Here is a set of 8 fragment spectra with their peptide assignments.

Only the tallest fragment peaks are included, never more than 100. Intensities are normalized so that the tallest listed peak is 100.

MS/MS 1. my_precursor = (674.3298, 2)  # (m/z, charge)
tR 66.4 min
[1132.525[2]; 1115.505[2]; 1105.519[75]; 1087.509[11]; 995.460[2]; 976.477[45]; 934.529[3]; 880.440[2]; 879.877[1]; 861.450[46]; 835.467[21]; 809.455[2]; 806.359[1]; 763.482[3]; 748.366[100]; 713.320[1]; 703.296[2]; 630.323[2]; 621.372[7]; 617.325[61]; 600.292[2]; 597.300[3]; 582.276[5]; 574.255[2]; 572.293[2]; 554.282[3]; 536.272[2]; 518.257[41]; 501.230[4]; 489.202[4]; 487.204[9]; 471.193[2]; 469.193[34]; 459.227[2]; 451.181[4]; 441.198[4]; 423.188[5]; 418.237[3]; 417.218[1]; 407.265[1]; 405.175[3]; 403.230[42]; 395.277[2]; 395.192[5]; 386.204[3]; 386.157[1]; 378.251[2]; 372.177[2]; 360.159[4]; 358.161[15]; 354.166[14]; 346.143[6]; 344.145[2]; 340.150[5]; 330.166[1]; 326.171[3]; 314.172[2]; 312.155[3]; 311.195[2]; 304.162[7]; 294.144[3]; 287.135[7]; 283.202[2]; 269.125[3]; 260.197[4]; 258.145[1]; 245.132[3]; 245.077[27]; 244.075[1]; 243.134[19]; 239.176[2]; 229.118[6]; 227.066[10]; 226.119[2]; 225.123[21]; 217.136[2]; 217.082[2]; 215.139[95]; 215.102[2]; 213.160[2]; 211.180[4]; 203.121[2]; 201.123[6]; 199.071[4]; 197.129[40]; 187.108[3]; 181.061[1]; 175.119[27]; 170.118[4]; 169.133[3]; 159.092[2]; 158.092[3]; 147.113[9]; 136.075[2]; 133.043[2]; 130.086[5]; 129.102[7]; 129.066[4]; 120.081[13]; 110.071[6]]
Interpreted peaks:
158.092: y1-NH3
175.119: y1
187.108: internal-VD-CO
201.123: internal-DL-CO
215.102: internal-VD
215.139: a2
217.082: internal-ED-CO
217.136: internal-LM-CO
225.123: b2-H2O
227.066: internal-ED-H2O
229.118: internal-DL
243.134: b2
245.077: internal-ED
245.132: internal-LM
287.135: y2-NH3
304.162: y2
314.172: internal-VDV
340.150: internal-IED-H2O
344.145: internal-DVE
346.143: internal-MVD
354.166: b3-H2O
358.161: internal-IED
360.159: internal-DLM
372.177: b3
386.204: y3-NH3
403.230: y3
459.227: internal-DLMV
469.193: b4-H2O
487.204: b4
489.202: internal-EDLM
501.230: y4-NH3
518.257: y4
572.293: a5
582.276: b5-H2O
600.292: b5
617.325: y5
713.320: b6-H2O
748.366: y6
861.450: y7
976.477: y8
1087.509: y9-H2O
1105.519: y9
Sequences that fit:
- EIEDLMVDVER: 0.99

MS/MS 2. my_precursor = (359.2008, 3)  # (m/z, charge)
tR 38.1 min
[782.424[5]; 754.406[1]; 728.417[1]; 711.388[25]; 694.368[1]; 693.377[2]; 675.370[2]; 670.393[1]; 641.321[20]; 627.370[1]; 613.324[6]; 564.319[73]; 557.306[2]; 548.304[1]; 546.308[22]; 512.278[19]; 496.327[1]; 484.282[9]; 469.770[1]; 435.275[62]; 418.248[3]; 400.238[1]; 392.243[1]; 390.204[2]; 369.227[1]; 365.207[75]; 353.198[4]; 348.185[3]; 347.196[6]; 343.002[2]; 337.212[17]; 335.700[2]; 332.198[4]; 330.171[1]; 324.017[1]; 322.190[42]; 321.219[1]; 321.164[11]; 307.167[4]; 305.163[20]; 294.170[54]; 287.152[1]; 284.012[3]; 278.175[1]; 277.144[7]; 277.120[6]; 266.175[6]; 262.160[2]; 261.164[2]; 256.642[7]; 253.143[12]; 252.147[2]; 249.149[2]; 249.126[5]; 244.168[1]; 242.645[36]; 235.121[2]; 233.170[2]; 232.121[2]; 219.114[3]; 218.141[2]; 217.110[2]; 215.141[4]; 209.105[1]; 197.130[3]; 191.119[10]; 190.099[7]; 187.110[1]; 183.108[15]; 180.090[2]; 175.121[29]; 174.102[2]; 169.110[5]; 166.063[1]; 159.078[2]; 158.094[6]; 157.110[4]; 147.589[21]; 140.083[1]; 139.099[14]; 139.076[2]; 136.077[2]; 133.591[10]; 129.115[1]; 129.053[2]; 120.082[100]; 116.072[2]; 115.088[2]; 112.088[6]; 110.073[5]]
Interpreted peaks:
110.073: H immonium
112.088: R-NH3 immonium
120.082: F immonium
129.115: a1
139.076: b2-NH3 2+
147.589: b2 2+
157.110: y1-H2O
158.094: y1-NH3
174.102: b3-H2O 2+
175.121: y1
183.108: b3 2+
191.119: internal-AF-CO
209.105: internal-HA
218.141: y3 2+
219.114: internal-AF
249.126: internal-FE-CO
256.642: b4 2+
261.164: internal-IF
266.175: a2
277.120: internal-FE
277.144: b2-NH3
294.170: b2
305.163: y2-NH3
307.167: y7 3+
321.164: b5 2+
322.190: y2
337.212: a3
347.196: b3-H2O
348.185: b3-NH3
353.198: precursor-H2O 3+
365.207: b3
390.204: internal-FEI
418.248: y3-NH3
435.275: y3
484.282: a4
512.278: b4
546.308: y4-H2O
564.319: y4
613.324: a5
641.321: b5
693.377: y5-H2O
694.368: y5-NH3
711.388: y5
754.406: b6
782.424: y6
Sequences that fit:
- RHAFEIFR: 0.99
Organism: Homo sapiens

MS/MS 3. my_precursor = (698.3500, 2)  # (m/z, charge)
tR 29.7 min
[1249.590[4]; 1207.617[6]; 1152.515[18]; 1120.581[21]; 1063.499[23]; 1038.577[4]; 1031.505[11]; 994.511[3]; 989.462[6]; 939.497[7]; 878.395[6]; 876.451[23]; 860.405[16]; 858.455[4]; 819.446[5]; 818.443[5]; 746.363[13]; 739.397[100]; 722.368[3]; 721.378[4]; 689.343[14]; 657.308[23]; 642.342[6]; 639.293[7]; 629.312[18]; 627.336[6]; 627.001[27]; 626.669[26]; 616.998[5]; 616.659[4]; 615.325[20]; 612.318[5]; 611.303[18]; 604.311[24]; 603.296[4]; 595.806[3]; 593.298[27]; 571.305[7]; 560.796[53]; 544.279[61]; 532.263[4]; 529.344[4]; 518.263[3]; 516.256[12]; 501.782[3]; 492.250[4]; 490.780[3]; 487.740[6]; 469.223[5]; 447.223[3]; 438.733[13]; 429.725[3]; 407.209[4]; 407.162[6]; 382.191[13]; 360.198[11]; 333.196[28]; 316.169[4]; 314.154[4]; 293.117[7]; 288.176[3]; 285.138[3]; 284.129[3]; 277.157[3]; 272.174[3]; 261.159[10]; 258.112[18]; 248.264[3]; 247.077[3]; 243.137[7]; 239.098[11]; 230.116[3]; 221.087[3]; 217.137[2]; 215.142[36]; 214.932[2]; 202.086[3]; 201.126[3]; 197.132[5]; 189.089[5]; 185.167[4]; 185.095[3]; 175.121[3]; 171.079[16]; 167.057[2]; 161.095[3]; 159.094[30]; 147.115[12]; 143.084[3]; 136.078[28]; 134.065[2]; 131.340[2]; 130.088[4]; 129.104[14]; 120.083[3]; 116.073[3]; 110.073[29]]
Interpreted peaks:
110.073: H immonium
120.083: F immonium
129.104: y1-H2O
130.088: y1-NH3
147.115: y1
159.094: W immonium
161.095: a2
171.079: b2-H2O
185.095: internal-SP
189.089: b2
258.112: b3-H2O
285.138: internal-FH
316.169: y2-NH3
333.196: y2
382.191: internal-PFH
407.209: internal-HPAT
429.725: y7-H2O 2+
438.733: y7 2+
469.223: internal-SPFH
532.263: b10 2+
560.796: y9 2+
571.305: y4
604.311: y10 2+
629.312: a6
639.293: b6-H2O
642.342: y5
657.308: b6
689.343: precursor-H2O 2+
722.368: y6-NH3
739.397: y6
858.455: y7-H2O
876.451: y7
1063.499: b10
1120.581: y9
1207.617: y10
1249.590: b11
Sequences that fit:
- STSPFHPATHWK: 0.99
Organism: Homo sapiens

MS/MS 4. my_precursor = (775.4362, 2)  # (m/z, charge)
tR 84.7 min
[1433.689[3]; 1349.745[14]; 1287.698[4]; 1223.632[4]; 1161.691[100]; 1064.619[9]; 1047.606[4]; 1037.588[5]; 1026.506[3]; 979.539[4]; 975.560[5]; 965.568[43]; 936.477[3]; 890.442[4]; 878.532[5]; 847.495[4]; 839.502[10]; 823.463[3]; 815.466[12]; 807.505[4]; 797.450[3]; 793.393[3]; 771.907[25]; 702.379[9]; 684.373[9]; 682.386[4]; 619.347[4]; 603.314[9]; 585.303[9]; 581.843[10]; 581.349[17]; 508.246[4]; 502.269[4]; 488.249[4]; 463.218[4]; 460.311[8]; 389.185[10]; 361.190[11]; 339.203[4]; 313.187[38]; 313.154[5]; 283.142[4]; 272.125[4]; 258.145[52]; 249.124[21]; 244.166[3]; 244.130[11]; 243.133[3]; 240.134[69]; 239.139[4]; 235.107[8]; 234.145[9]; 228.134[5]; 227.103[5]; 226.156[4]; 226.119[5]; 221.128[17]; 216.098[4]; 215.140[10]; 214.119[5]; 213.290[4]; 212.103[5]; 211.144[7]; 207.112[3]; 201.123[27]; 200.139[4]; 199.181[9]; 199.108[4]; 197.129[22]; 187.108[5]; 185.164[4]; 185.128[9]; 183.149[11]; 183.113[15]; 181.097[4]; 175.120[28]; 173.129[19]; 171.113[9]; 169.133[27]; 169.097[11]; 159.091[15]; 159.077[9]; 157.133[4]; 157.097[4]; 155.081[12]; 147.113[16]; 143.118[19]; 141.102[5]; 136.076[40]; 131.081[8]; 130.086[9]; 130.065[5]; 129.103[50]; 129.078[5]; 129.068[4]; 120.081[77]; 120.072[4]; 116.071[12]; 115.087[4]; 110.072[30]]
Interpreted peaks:
120.081: F immonium
129.103: y1-H2O
130.086: y1-NH3
131.081: internal-TG-CO
147.113: y1
159.077: internal-TG
169.097: internal-VS-H2O
169.133: internal-PV-CO
173.129: a2
183.113: b2-H2O
187.108: internal-VS
197.129: internal-PV
201.123: b2
221.128: internal-FT-CO
234.145: y2
240.134: b3-H2O
249.124: internal-FT
258.145: b3
361.190: a4
389.185: b4
460.311: y4
502.269: internal-PVSAF
581.349: y11 2+
585.303: b6
603.314: internal-PVSAFT
807.505: y7
878.532: y8
890.442: b9
965.568: y9
1047.606: y10-NH3
1064.619: y10
1161.691: y11
1349.745: y13
Sequences that fit:
- VTGMPVSAFTVILSK: 0.99
Organism: Homo sapiens

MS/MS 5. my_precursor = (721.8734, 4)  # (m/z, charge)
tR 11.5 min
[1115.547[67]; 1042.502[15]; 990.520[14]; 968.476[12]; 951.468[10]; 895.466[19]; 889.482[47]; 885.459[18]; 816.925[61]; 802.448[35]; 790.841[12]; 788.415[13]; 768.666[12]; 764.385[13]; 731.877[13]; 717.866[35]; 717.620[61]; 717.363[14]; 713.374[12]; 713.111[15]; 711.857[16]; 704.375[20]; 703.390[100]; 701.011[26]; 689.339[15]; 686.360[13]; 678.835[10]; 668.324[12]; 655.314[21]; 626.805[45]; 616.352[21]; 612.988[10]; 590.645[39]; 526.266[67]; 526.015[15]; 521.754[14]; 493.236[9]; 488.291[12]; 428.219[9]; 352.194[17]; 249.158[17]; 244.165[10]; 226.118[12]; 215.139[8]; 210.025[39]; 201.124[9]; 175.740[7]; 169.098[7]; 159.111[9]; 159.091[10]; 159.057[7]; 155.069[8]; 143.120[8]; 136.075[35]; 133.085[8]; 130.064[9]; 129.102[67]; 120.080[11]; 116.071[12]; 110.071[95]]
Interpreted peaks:
110.071: H immonium
159.091: W immonium
201.124: internal-LS
352.194: y7 2+
488.291: y4
590.645: y17 3+
616.352: y6
626.805: b10 2+
655.314: b11 2+
686.360: y7-NH3
703.390: y7
711.857: b12 2+
717.363: precursor-H2O 4+
717.620: precursor-NH3 4+
717.866: precursor-NH3 4+ isotope
731.877: y14 2+
788.415: y15 2+
802.448: y8
816.925: y16 2+
885.459: y17 2+
889.482: y9
990.520: y10
1115.547: b9
Sequences that fit:
- SNTEERLWVHGLSKEQTSVSGAQKGR: 0.90
Organism: Homo sapiens

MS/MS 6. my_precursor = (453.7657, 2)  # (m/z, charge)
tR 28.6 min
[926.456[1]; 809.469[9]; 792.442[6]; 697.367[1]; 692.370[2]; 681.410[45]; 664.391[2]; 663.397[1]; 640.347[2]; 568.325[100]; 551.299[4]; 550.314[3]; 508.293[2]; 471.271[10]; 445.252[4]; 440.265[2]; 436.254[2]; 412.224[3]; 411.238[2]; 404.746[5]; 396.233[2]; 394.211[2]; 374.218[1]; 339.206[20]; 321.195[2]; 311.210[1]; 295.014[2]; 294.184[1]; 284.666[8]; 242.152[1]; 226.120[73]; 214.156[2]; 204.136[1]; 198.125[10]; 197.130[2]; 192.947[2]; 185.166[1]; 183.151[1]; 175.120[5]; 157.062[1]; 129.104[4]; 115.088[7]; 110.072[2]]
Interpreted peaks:
175.120: y1
198.125: a2
214.156: internal-QL-CO
226.120: b2
242.152: internal-QL
284.666: y5 2+
311.210: a3
321.195: b3-H2O
339.206: b3
374.218: y3
394.211: internal-PPAQ
436.254: b4
445.252: precursor-NH3 2+
471.271: y4
551.299: y5-NH3
568.325: y5
681.410: y6
792.442: y7-NH3
809.469: y7
Sequences that fit:
- PQLPPAQR: 0.99
Organism: Homo sapiens

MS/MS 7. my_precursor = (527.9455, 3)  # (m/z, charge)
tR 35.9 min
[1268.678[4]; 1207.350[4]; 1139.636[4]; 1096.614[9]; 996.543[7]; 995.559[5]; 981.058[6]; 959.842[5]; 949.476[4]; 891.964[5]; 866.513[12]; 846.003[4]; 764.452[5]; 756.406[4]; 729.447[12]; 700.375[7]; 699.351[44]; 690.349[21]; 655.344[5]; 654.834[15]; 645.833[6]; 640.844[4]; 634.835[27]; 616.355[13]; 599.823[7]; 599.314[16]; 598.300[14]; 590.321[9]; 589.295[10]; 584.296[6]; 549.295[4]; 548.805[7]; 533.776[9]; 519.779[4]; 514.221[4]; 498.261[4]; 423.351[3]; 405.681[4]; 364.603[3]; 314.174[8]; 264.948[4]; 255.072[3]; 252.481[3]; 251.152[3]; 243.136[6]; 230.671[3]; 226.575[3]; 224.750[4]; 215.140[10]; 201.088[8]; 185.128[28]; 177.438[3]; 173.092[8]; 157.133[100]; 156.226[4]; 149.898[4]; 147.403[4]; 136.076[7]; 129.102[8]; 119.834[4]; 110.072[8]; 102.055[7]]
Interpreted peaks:
102.055: E immonium
110.072: H immonium
157.133: a2
173.092: internal-AT
185.128: b2
201.088: internal-EA
215.140: internal-LE-CO
243.136: internal-LE
251.152: internal-HI
314.174: b3
498.261: y8 2+
590.321: y10-H2O 2+
599.314: y10 2+
634.835: y11 2+
690.349: b12 2+
699.351: y12 2+
1268.678: y11
Sequences that fit:
- ALEATTEHIRQELA: 0.90
Organism: Homo sapiens

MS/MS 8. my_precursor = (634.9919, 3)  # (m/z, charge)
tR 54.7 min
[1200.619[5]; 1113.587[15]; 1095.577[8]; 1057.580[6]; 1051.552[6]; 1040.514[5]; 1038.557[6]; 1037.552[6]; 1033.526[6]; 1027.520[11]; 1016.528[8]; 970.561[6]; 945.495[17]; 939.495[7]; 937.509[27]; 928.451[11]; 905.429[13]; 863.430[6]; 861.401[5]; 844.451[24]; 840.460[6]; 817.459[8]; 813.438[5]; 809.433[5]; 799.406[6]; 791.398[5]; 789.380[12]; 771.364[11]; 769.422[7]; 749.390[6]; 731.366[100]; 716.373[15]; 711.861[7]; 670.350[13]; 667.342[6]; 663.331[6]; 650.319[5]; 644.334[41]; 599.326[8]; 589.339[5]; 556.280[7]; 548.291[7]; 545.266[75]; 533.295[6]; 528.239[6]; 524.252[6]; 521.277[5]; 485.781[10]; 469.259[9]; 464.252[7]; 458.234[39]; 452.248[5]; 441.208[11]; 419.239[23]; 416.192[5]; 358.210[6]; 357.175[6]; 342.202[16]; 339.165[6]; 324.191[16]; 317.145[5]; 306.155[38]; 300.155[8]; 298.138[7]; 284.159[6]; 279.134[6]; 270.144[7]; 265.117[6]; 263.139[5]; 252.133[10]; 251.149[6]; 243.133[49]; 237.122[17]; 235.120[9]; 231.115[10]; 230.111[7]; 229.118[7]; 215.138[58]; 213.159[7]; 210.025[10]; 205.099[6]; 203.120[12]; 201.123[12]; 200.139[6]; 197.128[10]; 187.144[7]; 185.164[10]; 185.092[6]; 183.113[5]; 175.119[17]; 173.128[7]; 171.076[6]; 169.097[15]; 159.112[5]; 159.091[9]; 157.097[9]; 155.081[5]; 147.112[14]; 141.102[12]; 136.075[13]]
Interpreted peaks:
141.102: internal-PA-CO
155.081: internal-PG
157.097: internal-SP-CO
169.097: internal-PA
173.128: internal-LS-CO
175.119: y1
183.113: internal-LS-H2O
185.092: internal-SP
185.164: internal-IV-CO
201.123: internal-LS
203.120: internal-VM-CO
213.159: internal-IV
215.138: a2
230.111: internal-TQ
231.115: internal-VM
243.133: b2
252.133: internal-PAT-H2O
270.144: internal-PAT
284.159: internal-VSP
317.145: internal-TQS
324.191: b3-H2O
342.202: b3
357.175: internal-SPAT
441.208: y4-NH3
458.234: y4
464.252: y9-H2O 2+
528.239: y5-NH3
545.266: y5
548.291: y11-H2O 2+
556.280: b5-H2O
644.334: y6
731.366: y7
771.364: b7-H2O
789.380: b7
844.451: y8
945.495: y9
1016.528: y10
1040.514: b10-H2O
1095.577: y11-H2O
1113.587: y11
1200.619: y12
Sequences that fit:
- EIVMTQSPATLSVSPGER with an M+1 precursor: 0.90

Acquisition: Taxon: Homo sapiens. Fragmentation by HCD.